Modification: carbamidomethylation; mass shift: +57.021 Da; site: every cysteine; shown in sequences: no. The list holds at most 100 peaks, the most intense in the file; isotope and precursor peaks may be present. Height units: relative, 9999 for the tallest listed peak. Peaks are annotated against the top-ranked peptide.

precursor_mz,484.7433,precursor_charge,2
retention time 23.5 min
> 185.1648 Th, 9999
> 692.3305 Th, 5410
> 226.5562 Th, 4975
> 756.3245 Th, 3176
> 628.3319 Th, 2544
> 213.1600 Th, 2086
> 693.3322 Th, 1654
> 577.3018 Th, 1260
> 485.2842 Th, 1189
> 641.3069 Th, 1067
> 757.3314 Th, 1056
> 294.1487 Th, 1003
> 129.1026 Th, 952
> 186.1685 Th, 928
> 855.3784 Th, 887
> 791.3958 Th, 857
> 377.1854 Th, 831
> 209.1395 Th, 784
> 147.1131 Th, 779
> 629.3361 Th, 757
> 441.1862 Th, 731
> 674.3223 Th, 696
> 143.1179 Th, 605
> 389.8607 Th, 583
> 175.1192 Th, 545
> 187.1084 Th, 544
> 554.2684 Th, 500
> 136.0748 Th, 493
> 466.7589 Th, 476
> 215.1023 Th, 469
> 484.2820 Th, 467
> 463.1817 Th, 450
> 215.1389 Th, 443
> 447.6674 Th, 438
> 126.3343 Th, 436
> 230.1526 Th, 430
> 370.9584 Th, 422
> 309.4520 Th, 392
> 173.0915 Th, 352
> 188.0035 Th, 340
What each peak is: 129.1026 -> y1-18; 147.1131 -> y1; 185.1648 -> a2; 186.1685 -> a2 iso1; 187.1084 -> int. VD-28; 213.1600 -> b2; 215.1023 -> int. VD; 230.1526 -> y2-64; 294.1487 -> y2; 377.1854 -> y3-64; 441.1862 -> y3; 554.2684 -> y4; 577.3018 -> y5-64; 641.3069 -> y5; 692.3305 -> y6-64; 693.3322 -> y6-64 iso1; 756.3245 -> y6; 757.3314 -> y6 iso1; 791.3958 -> y7-64
Candidate: LVDSLM[Oxidation]M[Oxidation]K (confidence 99%)
Modified residues: oxidation on M6 and oxidation on M7; Calculated monoisotopic mass: 967.4718 Da; Precursor error: +0.2 ppm; Backbone bonds with an ion: 6 of 7; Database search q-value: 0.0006; Neutral mass: 967.472 Da; Residues whose order the peaks leave open: L1-V2

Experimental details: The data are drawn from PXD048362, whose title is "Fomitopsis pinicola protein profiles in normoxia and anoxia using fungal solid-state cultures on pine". Source organism: Fomitopsis pinicola. Digestion protease: trypsin. Spectra were acquired on Orbitrap Exploris 480.